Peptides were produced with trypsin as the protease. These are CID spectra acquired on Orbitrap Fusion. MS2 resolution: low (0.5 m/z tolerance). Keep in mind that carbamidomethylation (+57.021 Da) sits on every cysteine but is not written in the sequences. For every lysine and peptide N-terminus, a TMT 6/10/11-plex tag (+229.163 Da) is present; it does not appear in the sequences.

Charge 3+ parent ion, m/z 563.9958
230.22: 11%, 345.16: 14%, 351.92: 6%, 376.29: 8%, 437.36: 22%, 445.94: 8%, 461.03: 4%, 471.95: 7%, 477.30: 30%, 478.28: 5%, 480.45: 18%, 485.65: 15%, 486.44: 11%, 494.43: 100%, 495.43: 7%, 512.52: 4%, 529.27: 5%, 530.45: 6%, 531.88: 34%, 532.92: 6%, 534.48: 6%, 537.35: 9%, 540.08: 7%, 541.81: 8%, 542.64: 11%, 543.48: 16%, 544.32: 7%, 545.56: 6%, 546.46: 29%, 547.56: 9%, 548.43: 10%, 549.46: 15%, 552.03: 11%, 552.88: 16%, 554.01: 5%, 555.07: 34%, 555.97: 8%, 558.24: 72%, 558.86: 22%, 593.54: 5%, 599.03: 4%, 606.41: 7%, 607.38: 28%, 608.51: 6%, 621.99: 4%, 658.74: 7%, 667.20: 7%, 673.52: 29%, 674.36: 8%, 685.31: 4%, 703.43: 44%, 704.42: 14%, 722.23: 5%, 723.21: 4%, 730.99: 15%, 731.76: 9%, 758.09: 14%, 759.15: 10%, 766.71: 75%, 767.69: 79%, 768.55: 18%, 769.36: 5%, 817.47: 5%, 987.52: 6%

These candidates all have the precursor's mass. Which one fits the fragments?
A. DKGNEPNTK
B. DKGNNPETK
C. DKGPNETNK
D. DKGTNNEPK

B fits best.

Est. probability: 99%
Fragment ions: 376.29 is y1; 477.30 is y2; 606.41 is y3; 703.43 is y4; 817.47 is y5; 673.52 is y8^2; 345.16 is b1; 437.36 is b4^2; 987.52 is b5; 494.43 is b5^2; 542.64 is b6^2; 607.38 is b7^2; 558.24 is p-H2O^3; 478.28 is y2 iso1; 704.42 is y4 iso1